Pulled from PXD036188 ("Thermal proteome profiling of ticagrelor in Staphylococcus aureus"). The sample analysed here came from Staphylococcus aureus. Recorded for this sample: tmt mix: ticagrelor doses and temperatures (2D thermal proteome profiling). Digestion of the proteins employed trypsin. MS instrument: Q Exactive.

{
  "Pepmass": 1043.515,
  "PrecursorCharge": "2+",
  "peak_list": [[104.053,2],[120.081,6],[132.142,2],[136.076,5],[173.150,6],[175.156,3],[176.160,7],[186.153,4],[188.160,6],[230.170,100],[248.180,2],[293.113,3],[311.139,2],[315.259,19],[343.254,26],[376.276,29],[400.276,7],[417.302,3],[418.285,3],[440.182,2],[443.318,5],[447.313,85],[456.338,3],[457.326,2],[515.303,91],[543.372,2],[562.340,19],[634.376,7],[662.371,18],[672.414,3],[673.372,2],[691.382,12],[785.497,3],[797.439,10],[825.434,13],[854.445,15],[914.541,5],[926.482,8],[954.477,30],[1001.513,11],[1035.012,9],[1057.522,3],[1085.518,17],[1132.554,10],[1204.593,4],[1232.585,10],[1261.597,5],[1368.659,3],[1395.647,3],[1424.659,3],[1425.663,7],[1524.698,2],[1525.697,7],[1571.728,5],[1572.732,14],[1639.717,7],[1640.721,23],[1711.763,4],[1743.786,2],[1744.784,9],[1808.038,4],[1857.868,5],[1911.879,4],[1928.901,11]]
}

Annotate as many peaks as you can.
m/z 376.276: y1
m/z 447.313: y2
m/z 562.340: y3
m/z 691.382: y4
m/z 854.445: y5
m/z 1001.513: y6
m/z 1132.554: y7
m/z 1261.597: y8
m/z 1424.659: y9
m/z 1571.728: y10
m/z 1743.786: y12
m/z 343.254: b1
m/z 400.276: b2
m/z 515.303: b3
m/z 662.371: b4
m/z 825.434: b5
m/z 954.477: b6
m/z 1085.518: b7
m/z 1232.585: b8
m/z 1395.647: b9
m/z 1524.698: b10
m/z 1639.717: b11
m/z 673.372: y4-H2O
m/z 315.259: a1
m/z 634.376: a4
m/z 797.439: a5
m/z 926.482: a6
m/z 1057.522: a7
m/z 1204.593: a8
m/z 293.113: internal YE
m/z 311.139: internal FY
m/z 440.182: internal FYE
m/z 104.053: immonium M
m/z 120.081: immonium F
m/z 136.076: immonium Y
m/z 230.170: cleaved tag

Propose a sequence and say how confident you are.
1. [+229.1629]-LGDFYEMFYEDAK[+229.1629]: very strong

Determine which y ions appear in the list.
y1, y2, y3, y4, y5, y6, y7, y8, y9, y10 and y12.